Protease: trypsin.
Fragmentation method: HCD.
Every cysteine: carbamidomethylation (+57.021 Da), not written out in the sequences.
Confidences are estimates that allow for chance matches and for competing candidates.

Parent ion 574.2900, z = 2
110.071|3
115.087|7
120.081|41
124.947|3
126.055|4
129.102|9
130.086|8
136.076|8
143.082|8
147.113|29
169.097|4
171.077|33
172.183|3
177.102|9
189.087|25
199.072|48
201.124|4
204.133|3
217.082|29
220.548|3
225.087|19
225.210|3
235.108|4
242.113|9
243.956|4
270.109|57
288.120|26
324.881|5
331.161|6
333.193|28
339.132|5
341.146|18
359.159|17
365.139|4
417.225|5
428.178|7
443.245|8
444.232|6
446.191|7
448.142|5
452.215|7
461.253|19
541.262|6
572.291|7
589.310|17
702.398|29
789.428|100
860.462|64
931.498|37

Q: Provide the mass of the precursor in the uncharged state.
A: Applying (m/z − 1.00728) × 2 yields 1146.565 Da.

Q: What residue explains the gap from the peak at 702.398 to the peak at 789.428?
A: The gap equals 87.030 and corresponds to serine (S), which has a residue mass of 87.032.

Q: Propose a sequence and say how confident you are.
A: N(deam)TAASLQQWK
Certainty: 99%

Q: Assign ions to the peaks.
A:
147.113: y_1
333.193: y_2
461.253: y_3
589.310: y_4
702.398: y_5
789.428: y_6
860.462: y_7
931.498: y_8
217.082: b_2
288.120: b_3
359.159: b_4
446.191: b_5
129.102: y_1-H2O
130.086: y_1-NH3
443.245: y_3-H2O
444.232: y_3-NH3
572.291: y_4-NH3
199.072: b_2-H2O
270.109: b_3-H2O
341.146: b_4-H2O
428.178: b_5-H2O
541.262: b_6-H2O
189.087: a_2
331.161: a_4
115.087: internal AA-CO
143.082: internal AA
201.124: internal SL

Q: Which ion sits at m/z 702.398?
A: m/z 702.398: y_5, the last 5 residues (LQQWK), charge 1+.

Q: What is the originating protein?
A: Survival motor neuron protein (SMN1, Q16637), residues 84 to 93.

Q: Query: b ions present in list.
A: b2, b3, b4 and b5.